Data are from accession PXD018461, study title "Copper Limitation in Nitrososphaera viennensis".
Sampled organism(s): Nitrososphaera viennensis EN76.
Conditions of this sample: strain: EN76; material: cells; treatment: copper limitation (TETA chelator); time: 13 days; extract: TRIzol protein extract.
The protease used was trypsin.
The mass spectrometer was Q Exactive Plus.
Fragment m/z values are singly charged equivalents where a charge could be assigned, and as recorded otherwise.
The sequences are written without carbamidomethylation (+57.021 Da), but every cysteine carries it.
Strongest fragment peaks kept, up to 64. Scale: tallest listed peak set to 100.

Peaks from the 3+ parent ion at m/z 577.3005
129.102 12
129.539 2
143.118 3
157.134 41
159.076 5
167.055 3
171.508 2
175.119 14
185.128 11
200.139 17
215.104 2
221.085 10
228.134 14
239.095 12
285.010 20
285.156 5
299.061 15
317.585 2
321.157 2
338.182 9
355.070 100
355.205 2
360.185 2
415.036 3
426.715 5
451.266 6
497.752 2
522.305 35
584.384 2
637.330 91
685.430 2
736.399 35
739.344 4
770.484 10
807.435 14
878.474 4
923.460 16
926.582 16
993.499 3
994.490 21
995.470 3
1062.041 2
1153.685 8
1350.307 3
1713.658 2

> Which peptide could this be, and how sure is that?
{"ALKEHSADAAVDALYR": "near certain"}

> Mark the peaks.
a2 (157.134), internal-SA (159.076), y1 (175.119), b2 (185.128), internal-VD (215.104), y2-NH3 (321.157), y2 (338.182), b8^2+ (426.715), y3 (451.266), b10^2+ (497.752), y4 (522.305), y5 (637.330), y6 (736.399), y7 (807.435), y8 (878.474), b9 (923.460), y9 (993.499), b10 (994.490)